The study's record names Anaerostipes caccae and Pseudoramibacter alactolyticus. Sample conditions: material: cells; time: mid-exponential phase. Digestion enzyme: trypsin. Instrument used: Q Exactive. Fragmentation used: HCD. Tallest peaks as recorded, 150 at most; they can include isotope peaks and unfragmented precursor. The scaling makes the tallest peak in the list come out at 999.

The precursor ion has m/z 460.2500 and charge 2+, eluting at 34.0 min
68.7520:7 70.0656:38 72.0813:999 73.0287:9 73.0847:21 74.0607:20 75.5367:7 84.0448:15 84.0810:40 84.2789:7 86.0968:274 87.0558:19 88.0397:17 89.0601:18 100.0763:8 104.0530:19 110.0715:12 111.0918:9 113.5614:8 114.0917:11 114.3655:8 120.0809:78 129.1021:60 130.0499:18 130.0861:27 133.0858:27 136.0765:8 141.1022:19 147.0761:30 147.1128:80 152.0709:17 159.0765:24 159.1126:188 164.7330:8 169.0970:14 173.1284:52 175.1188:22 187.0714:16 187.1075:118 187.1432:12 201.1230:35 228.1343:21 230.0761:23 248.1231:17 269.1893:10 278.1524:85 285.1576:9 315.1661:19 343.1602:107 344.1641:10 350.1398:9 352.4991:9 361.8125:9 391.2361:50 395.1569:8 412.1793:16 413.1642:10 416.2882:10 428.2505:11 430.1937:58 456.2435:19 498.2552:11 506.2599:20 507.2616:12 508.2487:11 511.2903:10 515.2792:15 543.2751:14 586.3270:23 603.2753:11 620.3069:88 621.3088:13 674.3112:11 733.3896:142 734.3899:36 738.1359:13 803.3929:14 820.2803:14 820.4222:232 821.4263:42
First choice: VSLNDLMK (99%)
Elemental formula: C39H70N10O13S
Bond coverage: 7 of 7
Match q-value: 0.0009
Observed mass: 918.485 Da
Order taken from the database: none
Fragment annotation: 72.0813 = immonium V; 73.0847 = immonium V 13C; 84.0810 = immonium K-NH3; 86.0968 = immonium L/I; 87.0558 = immonium N; 88.0397 = immonium D; 104.0530 = immonium M; 129.1021 = y1-H2O+; 130.0861 = y1-NH3+; 147.1128 = y1+; 159.1126 = a2+; 169.0970 = b2-H2O+; 173.1284 = internal-SL-CO; 187.1075 = b2+; 201.1230 = internal-SL; 228.1343 = internal-LN; 230.0761 = internal-ND; 278.1524 = y2+; 315.1661 = internal-SLN; 343.1602 = internal-LND; 344.1641 = internal-LND 13C; 391.2361 = y3+; 430.1937 = internal-SLND; 456.2435 = internal-LNDL; 506.2599 = y4+; 507.2616 = y4+ 13C; 603.2753 = y5-NH3+; 620.3069 = y5+; 621.3088 = y5+ 13C; 733.3896 = y6+; 734.3899 = y6+ 13C; 803.3929 = y7-NH3+; 820.4222 = y7+; 821.4263 = y7+ 13C